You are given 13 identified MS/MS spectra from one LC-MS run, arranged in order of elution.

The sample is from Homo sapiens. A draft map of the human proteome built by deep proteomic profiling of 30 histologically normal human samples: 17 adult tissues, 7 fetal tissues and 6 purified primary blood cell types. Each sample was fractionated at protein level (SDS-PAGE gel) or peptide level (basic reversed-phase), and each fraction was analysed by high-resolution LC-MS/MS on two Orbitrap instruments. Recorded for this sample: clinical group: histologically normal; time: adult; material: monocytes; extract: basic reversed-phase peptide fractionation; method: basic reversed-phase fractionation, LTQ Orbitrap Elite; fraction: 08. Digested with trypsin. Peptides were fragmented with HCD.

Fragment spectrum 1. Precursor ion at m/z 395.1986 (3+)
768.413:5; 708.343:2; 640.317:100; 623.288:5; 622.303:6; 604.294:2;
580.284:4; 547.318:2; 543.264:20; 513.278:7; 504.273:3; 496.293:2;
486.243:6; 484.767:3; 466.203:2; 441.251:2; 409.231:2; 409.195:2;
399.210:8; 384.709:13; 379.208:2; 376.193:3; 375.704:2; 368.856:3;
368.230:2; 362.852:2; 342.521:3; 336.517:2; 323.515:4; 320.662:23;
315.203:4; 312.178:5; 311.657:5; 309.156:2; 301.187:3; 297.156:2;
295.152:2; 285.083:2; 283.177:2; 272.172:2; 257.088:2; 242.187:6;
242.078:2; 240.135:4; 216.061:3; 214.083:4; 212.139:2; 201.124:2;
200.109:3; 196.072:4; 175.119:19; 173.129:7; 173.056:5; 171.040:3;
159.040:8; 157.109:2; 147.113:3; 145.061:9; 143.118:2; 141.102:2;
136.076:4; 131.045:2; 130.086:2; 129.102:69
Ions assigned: 175.12 y1; 312.18 y2; 399.21 y3; 200.11 y3^2; 486.24 y4; 543.26 y5; 640.32 y6; 320.66 y6^2; 768.41 y7; 384.71 y7^2; 441.25 y8^2; 484.77 y9^2; 323.52 y9^3; 513.28 y10^2; 342.52 y10^3; 159.04 b1; 216.06 b2; 157.11 y1-H2O; 295.15 y2-NH3; 622.30 y6-H2O; 623.29 y6-NH3; 311.66 y6-H2O^2; 375.70 y7-H2O^2; 376.19 y7-NH3^2; 504.27 y10-H2O^2; 285.08 b3-H2O; 131.05 a1; 145.06 int(GS); 173.13 int(SL-CO); 201.12 int(SL); 242.19 int(LK); 283.18 int(KPG); 466.20 int(PGSSH)
Peptide matches:
1. [+43.0058]-N[+0.9840]GSLKPGSSHR (confidence 99%)
Mass error: -0.2 ppm
Explained intensity: 66%
From protein: Tyrosine-protein kinase BTK (BTK, Q06187)

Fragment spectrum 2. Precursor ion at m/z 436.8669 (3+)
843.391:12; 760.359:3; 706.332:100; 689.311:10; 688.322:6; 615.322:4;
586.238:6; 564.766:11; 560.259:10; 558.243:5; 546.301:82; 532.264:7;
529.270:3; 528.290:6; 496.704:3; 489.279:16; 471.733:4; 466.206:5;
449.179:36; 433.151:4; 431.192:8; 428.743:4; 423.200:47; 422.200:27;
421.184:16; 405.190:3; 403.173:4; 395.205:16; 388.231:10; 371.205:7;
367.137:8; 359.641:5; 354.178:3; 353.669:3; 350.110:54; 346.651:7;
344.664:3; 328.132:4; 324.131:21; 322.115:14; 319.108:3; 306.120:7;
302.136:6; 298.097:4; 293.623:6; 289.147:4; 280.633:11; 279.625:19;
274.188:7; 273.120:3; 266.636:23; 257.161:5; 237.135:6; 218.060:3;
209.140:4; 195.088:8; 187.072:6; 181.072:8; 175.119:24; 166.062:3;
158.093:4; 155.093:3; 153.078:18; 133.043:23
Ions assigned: 175.12 y1; 274.19 y2; 388.23 y3; 489.28 y4; 546.30 y5; 706.33 y6; 353.67 y6^2; 843.39 y7; 422.20 y7^2; 471.73 y8^2; 564.77 y10^2; 181.07 b1; 367.14 b3; 466.21 b4; 302.14 b5^2; 158.09 y1-NH3; 257.16 y2-NH3; 371.21 y3-NH3; 528.29 y5-H2O; 529.27 y5-NH3; 688.32 y6-H2O; 689.31 y6-NH3; 344.66 y6-H2O^2; 153.08 a1; 431.19 precursor-NH3^3; 187.07 int(GE); 209.14 int(VH-CO); 218.06 int(C[+57.0215]G); 237.14 int(VH); 273.12 int(GTN); 298.10 int(HC[+57.0215]); 319.11 int(C[+57.0215]GT); 423.20 int(GEVH); 433.15 int(C[+57.0215]GTN); 133.04 C(cam) immonium
Peptide matches:
1. [+43.0058]-HGEVHC[+57.0215]GTNVR (confidence 99%)
Mass error: -0.0 ppm
Explained intensity: 62%
From protein: Protein-arginine deiminase type-4 (PADI4, Q9UM07)

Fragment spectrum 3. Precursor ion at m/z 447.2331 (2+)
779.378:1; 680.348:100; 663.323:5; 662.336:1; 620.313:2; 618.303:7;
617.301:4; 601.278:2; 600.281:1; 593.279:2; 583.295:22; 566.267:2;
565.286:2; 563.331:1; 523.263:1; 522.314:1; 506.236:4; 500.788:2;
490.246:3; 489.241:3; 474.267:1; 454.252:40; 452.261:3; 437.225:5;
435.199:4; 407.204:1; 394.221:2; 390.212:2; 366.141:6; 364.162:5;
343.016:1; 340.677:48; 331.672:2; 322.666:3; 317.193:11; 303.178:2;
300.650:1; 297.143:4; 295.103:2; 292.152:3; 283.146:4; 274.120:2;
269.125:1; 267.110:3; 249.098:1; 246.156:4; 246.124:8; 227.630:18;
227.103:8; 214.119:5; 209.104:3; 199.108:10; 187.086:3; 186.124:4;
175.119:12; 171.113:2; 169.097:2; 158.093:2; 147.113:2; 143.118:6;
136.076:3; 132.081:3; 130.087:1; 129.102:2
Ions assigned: 175.12 y1; 246.16 y2; 317.19 y3; 454.25 y4; 227.63 y4^2; 583.30 y5; 292.15 y5^2; 680.35 y6; 340.68 y6^2; 390.21 y7^2; 214.12 b2; 158.09 y1-NH3; 437.23 y4-NH3; 565.29 y5-H2O; 566.27 y5-NH3; 283.15 y5-H2O^2; 662.34 y6-H2O; 663.32 y6-NH3; 331.67 y6-H2O^2; 186.12 a2; 199.11 int(PE-CO); 209.10 int(HA); 227.10 int(PE); 249.10 int(EH-H2O); 267.11 int(EH); 364.16 int(PEH); 435.20 int(PEHA); 506.24 int(PEHAA)
Peptide matches:
1. [+43.0058]-AVPEHAAR (confidence 99%)
Mass error: +0.1 ppm
Explained intensity: 78%
From protein: Dynactin subunit 3 (DCTN3, O75935)

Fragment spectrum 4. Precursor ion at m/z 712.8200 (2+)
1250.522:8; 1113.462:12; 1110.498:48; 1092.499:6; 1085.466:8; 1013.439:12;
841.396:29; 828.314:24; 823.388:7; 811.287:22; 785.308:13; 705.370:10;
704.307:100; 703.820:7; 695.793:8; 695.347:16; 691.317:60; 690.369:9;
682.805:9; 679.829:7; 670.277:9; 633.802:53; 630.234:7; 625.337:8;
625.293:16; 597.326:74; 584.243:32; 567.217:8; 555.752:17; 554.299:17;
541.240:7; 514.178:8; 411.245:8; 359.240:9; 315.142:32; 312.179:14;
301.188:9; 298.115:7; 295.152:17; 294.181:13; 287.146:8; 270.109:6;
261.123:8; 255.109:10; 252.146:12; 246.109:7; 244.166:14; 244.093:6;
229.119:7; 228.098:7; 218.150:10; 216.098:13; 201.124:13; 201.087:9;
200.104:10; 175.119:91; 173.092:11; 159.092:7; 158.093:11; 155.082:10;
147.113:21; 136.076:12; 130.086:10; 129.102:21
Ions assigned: 175.12 y1; 312.18 y2; 411.25 y3; 597.33 y4; 841.40 y6; 1013.44 y8; 1110.50 y9; 555.75 y9^2; 633.80 y10^2; 315.14 b2; 584.24 b5; 828.31 b7; 1113.46 b9; 1250.52 b10; 158.09 y1-NH3; 295.15 y2-NH3; 823.39 y6-H2O; 625.29 y10-NH3^2; 298.12 b2-NH3; 567.22 b5-NH3; 811.29 b7-NH3; 287.15 a2; 1085.47 a9; 703.82 precursor-H2O^2; 704.31 precursor-NH3^2; 155.08 int(PG); 270.11 int(PGD); 514.18 int(PGDED); 159.09 W immonium
Peptide matches:
1. [+43.0058]-DRPGDEDWVHR (confidence 99%)
Mass error: +1.8 ppm
Explained intensity: 63%
From protein: Coiled-coil domain-containing protein 22 (CCDC22, O60826)

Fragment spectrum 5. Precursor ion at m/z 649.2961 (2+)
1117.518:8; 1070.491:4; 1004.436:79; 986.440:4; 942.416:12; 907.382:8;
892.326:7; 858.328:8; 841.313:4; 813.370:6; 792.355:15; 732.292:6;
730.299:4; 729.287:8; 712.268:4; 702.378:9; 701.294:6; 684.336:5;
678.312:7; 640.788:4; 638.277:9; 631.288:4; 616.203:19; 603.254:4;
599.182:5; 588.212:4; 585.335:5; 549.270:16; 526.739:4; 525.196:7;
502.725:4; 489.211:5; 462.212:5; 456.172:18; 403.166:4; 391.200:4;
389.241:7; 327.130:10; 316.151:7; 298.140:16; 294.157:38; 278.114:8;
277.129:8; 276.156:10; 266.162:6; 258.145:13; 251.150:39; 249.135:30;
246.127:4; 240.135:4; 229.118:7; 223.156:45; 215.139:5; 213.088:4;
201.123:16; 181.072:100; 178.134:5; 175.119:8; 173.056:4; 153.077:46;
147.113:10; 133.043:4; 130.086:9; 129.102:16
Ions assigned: 147.11 y1; 276.16 y2; 389.24 y3; 549.27 y4; 678.31 y5; 792.36 y6; 907.38 y7; 1004.44 y8; 502.73 y8^2; 1117.52 y9; 181.07 b1; 294.16 b2; 129.10 y1-H2O; 130.09 y1-NH3; 258.15 y2-H2O; 603.25 b5-NH3; 732.29 b6-NH3; 892.33 b7-NH3; 153.08 a1; 266.16 a2; 640.79 precursor-NH3^2; 213.09 int(PD); 327.13 int(PDN); 403.17 int(EC[+57.0215]I); 456.17 int(PDNE); 616.20 int(PDNEC[+57.0215]); 729.29 int(PDNEC[+57.0215]I); 133.04 C(cam) immonium
Peptide matches:
1. [+43.0058]-HLPDNEC[+57.0215]IEK (confidence 99%)
Mass error: +0.6 ppm
Explained intensity: 60%
From protein: Arginine--tRNA ligase, cytoplasmic (RARS1, P54136)

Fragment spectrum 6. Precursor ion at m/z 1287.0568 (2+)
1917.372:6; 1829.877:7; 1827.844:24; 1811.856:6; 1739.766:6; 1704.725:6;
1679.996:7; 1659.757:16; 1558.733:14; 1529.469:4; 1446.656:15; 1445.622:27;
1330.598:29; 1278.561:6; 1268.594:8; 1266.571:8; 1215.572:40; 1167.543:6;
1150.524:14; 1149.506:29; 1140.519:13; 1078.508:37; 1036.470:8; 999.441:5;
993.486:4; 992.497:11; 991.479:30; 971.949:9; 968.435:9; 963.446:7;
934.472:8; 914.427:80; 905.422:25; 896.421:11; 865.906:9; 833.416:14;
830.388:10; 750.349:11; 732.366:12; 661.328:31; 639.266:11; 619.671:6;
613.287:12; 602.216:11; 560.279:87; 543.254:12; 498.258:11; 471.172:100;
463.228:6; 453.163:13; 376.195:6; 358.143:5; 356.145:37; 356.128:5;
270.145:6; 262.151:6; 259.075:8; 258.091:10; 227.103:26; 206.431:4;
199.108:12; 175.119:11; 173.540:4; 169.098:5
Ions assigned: 175.12 y1; 262.15 y2; 376.20 y3; 463.23 y4; 560.28 y5; 661.33 y6; 732.37 y7; 833.42 y8; 934.47 y9; 991.48 y10; 1078.51 y11; 1215.57 y12; 1330.60 y13; 1445.62 y14; 1558.73 y15; 1659.76 y16; 830.39 y16^2; 865.91 y17^2; 1827.84 y18; 914.43 y18^2; 971.95 y19^2; 1036.47 y20^2; 1149.51 y22^2; 543.25 y5-NH3; 905.42 y18-H2O^2; 963.45 y19-NH3^2; 1140.52 y22-H2O^2; 258.09 b2-H2O; 1278.56 precursor-NH3^2; 169.10 int(PA); 199.11 int(TP); 227.10 int(PE); 270.15 int(PAT); 356.15 int(PEE); 358.14 int(MPE); 471.17 int(PEED); 498.26 int(PATLD); 613.29 int(PATLDD); 639.27 int(PEEDPA)
Peptide matches:
1. [+43.0058]-TMPEEDPATLDDHSGTTATPSNSR (confidence 99%)
Mass error: +0.3 ppm
Explained intensity: 81%
From protein: Protein HIDE1 (HIDE1, A8MVS5)

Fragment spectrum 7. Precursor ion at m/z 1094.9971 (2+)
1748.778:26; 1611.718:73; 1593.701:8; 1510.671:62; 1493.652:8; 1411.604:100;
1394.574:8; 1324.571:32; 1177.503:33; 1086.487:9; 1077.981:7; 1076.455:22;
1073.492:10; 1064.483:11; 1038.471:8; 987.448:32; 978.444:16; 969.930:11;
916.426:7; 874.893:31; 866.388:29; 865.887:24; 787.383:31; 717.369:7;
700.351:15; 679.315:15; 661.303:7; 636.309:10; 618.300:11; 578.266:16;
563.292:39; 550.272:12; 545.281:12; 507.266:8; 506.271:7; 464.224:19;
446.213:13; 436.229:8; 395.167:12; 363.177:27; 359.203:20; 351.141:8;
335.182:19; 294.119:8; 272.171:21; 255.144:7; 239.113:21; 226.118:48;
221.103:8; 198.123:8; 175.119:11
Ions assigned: 175.12 y1; 272.17 y2; 359.20 y3; 506.27 y4; 563.29 y5; 700.35 y6; 787.38 y7; 916.43 y8; 1076.46 y9; 1177.50 y10; 1324.57 y11; 1411.60 y12; 1510.67 y13; 1611.72 y14; 1748.78 y15; 874.89 y15^2; 1038.47 y18^2; 255.14 y2-NH3; 545.28 y5-H2O; 1394.57 y12-NH3; 1493.65 y13-NH3; 1593.70 y14-H2O; 865.89 y15-H2O^2; 221.10 int(HT-H2O); 239.11 int(HT); 866.39 y15-H2O^2 13C
Peptide matches:
1. [+42.0106]-ATPEHTVSFTC[+57.0215]ESHGFSPR (confidence 90%)
Mass error: +7.0 ppm
Explained intensity: 65%
From protein: Signal-regulatory protein beta-1 (SIRPB1, O00241)

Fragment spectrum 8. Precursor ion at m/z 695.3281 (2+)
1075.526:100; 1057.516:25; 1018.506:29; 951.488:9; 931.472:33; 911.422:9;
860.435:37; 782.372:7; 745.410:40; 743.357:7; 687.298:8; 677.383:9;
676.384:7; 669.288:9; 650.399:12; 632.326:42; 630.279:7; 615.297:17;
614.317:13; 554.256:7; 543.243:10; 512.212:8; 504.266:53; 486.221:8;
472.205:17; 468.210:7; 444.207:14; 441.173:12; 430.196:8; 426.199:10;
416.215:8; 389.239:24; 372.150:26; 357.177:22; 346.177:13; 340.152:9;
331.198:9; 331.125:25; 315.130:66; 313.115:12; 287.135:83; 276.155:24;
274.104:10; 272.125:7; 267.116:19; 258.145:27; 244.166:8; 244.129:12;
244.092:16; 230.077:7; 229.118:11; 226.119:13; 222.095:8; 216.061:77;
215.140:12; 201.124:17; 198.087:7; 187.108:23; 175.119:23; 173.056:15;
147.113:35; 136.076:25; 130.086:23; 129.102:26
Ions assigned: 147.11 y1; 276.16 y2; 389.24 y3; 504.27 y4; 632.33 y5; 745.41 y6; 860.44 y7; 931.47 y8; 1018.51 y9; 1075.53 y10; 216.06 b2; 315.13 b3; 372.15 b4; 129.10 y1-H2O; 130.09 y1-NH3; 258.15 y2-H2O; 614.32 y5-H2O; 615.30 y5-NH3; 1057.52 y10-H2O; 441.17 b5-H2O; 512.21 b6-H2O; 287.14 a3; 201.12 int(DI-CO); 226.12 int(VGS-H2O); 229.12 int(DI); 244.09 int(QD); 244.13 int(VGS); 272.13 int(DVG); 274.10 int(SAD); 331.13 int(GSAD); 357.18 int(DIQ); 472.21 int(DIQD); 486.22 int(QDLE)
Peptide matches:
1. [+43.0058]-GDVGSADIQDLEK (confidence 99%)
Mass error: -0.2 ppm
Explained intensity: 74%
From protein: Signal recognition particle receptor subunit beta (SRPRB, Q9Y5M8)

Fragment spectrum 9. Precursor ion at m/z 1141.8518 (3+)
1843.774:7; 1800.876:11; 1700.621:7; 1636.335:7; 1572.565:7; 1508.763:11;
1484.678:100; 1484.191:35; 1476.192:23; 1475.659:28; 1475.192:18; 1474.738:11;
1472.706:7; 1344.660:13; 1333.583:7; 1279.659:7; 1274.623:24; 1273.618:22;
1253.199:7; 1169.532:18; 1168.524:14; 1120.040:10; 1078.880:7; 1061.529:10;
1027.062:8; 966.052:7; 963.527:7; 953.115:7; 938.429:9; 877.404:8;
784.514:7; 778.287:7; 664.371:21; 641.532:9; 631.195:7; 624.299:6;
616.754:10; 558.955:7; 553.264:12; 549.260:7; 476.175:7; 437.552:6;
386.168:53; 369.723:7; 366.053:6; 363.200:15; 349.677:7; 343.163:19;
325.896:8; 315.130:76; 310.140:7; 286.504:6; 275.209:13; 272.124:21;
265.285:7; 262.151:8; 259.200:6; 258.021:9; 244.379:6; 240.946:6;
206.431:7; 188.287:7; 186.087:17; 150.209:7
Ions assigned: 262.15 y2; 363.20 y3; 549.26 y5; 877.40 y8; 1061.53 y10; 1273.62 y12; 1344.66 y13; 1472.71 y14; 1484.19 y28^2; 186.09 b2; 315.13 b3; 386.17 b4; 1475.19 y28-H2O^2; 1475.66 y28-NH3^2; 272.12 int(AEA); 343.16 int(AEAA); 553.26 int(PPTQE); 624.30 int(PPTQEA); 1274.62 y12 13C
Peptide matches:
1. [+43.0058]-AAEAAPPTQEAQGETEPTEQAPDALEQAADTSR (confidence 90%)
Mass error: -0.3 ppm
Explained intensity: 45%
From protein: Cell cycle and apoptosis regulator protein 2 (CCAR2, Q8N163)

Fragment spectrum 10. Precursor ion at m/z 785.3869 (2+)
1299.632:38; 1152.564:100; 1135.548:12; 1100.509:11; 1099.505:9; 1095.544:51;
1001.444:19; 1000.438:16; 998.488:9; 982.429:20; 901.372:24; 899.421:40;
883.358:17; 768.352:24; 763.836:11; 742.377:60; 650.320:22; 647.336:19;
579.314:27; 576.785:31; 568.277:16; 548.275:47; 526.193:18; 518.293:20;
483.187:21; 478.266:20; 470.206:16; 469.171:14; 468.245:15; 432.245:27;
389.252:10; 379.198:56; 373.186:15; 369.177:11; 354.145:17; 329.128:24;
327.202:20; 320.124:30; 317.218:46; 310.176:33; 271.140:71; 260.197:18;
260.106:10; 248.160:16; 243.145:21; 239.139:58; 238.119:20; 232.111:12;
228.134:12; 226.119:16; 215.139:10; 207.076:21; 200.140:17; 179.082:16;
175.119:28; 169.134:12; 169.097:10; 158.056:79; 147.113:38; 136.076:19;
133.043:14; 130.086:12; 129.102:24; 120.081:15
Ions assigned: 175.12 y1; 389.25 y3; 518.29 y4; 647.34 y5; 899.42 y7; 998.49 y8; 1095.54 y9; 548.28 y9^2; 1152.56 y10; 576.79 y10^2; 1299.63 y11; 650.32 y11^2; 158.06 b1; 271.14 b2; 568.28 y10-NH3^2; 243.15 a2; 369.18 int(GPVD); 120.08 F immonium
Peptide matches:
1. [+43.0058]-NLFGPVDHEELTR (confidence 99%)
Mass error: +0.6 ppm
Explained intensity: 39%
From protein: Cyclin-dependent kinase inhibitor 1B (CDKN1B, P46527)

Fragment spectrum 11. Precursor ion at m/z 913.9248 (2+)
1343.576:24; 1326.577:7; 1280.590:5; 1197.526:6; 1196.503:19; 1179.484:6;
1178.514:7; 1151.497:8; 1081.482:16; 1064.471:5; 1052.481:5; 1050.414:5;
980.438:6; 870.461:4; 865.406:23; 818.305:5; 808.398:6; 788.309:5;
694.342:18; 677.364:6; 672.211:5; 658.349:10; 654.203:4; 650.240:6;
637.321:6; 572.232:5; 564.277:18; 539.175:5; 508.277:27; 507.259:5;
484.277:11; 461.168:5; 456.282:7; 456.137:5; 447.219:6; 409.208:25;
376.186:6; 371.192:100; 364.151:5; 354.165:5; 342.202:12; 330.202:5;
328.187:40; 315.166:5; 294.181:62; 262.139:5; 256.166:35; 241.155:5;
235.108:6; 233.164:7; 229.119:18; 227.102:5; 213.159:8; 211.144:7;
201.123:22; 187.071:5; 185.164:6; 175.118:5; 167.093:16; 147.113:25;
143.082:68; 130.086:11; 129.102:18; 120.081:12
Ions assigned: 147.11 y1; 294.18 y2; 409.21 y3; 508.28 y4; 637.32 y5; 694.34 y6; 865.41 y8; 980.44 y9; 1081.48 y10; 1196.50 y11; 1343.58 y12; 143.08 b1; 256.17 b2; 371.19 b3; 484.28 b4; 129.10 y1-H2O; 130.09 y1-NH3; 1179.48 y11-NH3; 456.28 a4; 187.07 int(GE); 201.12 int(ID-CO); 229.12 int(ID); 342.20 int(IDI); 364.15 int(FDT); 376.19 int(DIF); 120.08 F immonium
Peptide matches:
1. [+43.0058]-VIDIFDTDGNGEVDFK (confidence 99%)
Mass error: -1.1 ppm
Explained intensity: 68%
From protein: Calcineurin subunit B type 1 (PPP3R1, P63098)

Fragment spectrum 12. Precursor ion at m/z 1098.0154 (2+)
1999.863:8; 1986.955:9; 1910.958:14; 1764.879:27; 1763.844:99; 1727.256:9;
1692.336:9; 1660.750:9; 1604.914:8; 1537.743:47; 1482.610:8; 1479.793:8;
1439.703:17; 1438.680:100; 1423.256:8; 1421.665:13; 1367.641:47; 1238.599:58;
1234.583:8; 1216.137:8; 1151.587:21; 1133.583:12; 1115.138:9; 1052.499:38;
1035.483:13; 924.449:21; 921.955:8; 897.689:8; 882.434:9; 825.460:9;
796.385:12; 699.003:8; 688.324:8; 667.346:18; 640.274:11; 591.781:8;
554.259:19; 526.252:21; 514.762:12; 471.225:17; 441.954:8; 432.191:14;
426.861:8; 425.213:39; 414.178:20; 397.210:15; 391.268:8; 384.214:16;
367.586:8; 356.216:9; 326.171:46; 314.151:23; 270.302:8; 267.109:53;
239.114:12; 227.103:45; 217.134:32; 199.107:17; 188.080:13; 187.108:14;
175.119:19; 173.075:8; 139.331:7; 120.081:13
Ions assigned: 175.12 y1; 425.21 y3; 554.26 y4; 667.35 y5; 796.39 y6; 924.45 y7; 1052.50 y8; 1151.59 y9; 1238.60 y10; 1367.64 y11; 1438.68 y12; 1537.74 y13; 1763.84 y15; 882.43 y15^2; 432.19 b4; 1035.48 y8-NH3; 1421.67 y12-NH3; 267.11 b3-H2O; 414.18 b4-H2O; 640.27 b6-H2O; 187.11 int(SV); 199.11 int(PE-CO); 227.10 int(PE); 326.17 int(PEV); 397.21 int(PEVA); 471.23 int(PFPE); 526.25 int(PEVAE); 120.08 F immonium
Peptide matches:
1. [+43.0058]-GSPFPEVAESVQQELESYR (confidence 99%)
Mass error: -0.7 ppm
Explained intensity: 69%
From protein: Sec1 family domain-containing protein 1 (SCFD1, Q8WVM8)

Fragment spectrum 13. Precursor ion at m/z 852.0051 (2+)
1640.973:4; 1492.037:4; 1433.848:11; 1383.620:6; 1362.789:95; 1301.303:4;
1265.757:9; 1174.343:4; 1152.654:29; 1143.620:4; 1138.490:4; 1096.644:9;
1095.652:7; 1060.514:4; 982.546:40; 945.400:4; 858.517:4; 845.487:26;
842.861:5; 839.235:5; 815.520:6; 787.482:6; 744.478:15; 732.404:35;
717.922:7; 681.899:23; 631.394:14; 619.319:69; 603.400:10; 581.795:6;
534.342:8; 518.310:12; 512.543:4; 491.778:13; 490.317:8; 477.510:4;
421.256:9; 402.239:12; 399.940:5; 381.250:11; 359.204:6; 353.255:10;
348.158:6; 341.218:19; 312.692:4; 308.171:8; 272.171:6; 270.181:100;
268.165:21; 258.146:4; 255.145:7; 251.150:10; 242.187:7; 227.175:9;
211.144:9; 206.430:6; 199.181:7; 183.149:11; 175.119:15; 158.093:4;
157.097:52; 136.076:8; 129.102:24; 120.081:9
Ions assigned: 175.12 y1; 272.17 y2; 359.20 y3; 619.32 y5; 732.40 y6; 845.49 y7; 982.55 y8; 491.78 y8^2; 1152.65 y10; 1362.79 y12; 681.90 y12^2; 157.10 b1; 270.18 b2; 341.22 b3; 858.52 b8; 158.09 y1-NH3; 255.15 y2-NH3; 129.10 a1; 242.19 a2; 183.15 int(PL-CO); 199.18 int(LL-CO); 211.14 int(PL); 227.18 int(LL); 251.15 int(LH); 268.17 int(PLG); 308.17 int(GLH); 348.16 int(PYS); 381.25 int(PLGL); 421.26 int(LGLH); 518.31 int(PLGLH); 631.39 int(PLGLHL); 136.08 Y immonium
Peptide matches:
1. [+43.0058]-LLAPLGLHLLPYSPR (confidence 99%)
Mass error: +1.5 ppm
Explained intensity: 77%
From protein: Battenin (CLN3, Q13286)